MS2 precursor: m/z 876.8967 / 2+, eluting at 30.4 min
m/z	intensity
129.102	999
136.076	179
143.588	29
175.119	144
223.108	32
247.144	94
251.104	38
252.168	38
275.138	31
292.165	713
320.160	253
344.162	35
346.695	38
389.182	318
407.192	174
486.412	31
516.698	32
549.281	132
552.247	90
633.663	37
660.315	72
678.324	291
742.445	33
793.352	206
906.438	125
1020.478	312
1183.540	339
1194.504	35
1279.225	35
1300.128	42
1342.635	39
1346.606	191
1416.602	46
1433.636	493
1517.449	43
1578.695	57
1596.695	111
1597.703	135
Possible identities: {"[+57.0215]-VYSYYNLDETC[+57.0215]IR": 0.75}
Explained peaks: a1 = 129.102 | Y immonium = 136.076 | y1 = 175.119 | int. YS-CO = 223.108 | int. YS = 251.104 | a2 = 292.165 | b2 = 320.160 | b3-H2O = 389.182 | b3 = 407.192 | y4 = 549.281 | b4-H2O = 552.247 | y5-H2O = 660.315 | y5 = 678.324 | y6 = 793.352 | y7 = 906.438 | y8 = 1020.478 | y9 = 1183.540 | y10 = 1346.606 | y11-NH3 = 1416.602 | y11 = 1433.636 | y12 = 1596.695 | y12 13C = 1597.703

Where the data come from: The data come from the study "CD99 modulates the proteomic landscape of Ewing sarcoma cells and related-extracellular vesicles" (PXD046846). The sample originates from Homo sapiens. Experimental condition: strain: TC-71; material: extracellular vesicles from cell culture medium; health: Ewing sarcoma; medium: IMDM with 10% vesicle-depleted fetal bovine serum; time: 24 h conditioning; extract: RIPA lysate, tryptic digest. Proteolysis was carried out with trypsin. Data were collected on Q Exactive.